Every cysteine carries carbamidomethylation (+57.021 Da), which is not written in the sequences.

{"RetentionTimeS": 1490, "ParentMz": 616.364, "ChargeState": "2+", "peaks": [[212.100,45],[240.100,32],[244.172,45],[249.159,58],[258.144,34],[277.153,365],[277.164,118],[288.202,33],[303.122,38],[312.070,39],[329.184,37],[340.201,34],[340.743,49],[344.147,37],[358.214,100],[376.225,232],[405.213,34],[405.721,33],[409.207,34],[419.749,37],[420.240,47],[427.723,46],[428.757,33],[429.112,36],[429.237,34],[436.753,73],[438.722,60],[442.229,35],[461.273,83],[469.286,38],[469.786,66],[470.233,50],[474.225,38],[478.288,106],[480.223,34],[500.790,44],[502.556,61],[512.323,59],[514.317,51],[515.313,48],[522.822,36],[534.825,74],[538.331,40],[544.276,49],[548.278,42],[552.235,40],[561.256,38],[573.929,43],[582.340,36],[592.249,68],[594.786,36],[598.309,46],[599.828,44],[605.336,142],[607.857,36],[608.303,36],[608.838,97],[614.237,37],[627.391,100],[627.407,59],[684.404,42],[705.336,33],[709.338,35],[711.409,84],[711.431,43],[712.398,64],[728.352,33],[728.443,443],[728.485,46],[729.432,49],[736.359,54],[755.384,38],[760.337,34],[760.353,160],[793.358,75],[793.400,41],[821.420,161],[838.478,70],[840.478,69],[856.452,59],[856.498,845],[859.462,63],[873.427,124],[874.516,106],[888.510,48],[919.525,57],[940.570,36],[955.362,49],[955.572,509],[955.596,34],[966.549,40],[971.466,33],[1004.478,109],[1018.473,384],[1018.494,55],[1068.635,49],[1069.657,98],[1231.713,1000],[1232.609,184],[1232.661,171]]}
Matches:
* YLVQTLRPNK, almost certain
Chemical formula: C56H94N16O15 | Theoretical neutral mass: 1230.7085 Da | Matched intensity: 50% | Precursor neutral mass: 1230.713 Da
Interpreted peaks:
1231.713	prec
856.498	y7
955.572	y8
728.443	y6
277.153	b2
376.225	b3
605.336	b5
478.288	y8++
874.516	b7
358.214	y3
627.391	y5
711.409	y6-NH3
534.825	y9++
838.478	y7-H2O
249.159	a2
514.317	y4
1068.635	y9
420.240	y7-NH3++
469.286	y8-H2O++
329.184	internal-VQT
419.749	y7-H2O++
607.857	prec-NH3++
340.201	y3-H2O
428.757	y7++

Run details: The material is from Adineta vaga. Conditions of this sample: material: whole animal soluble protein extract. Digested with trypsin. Analysis was carried out on timsTOF Pro.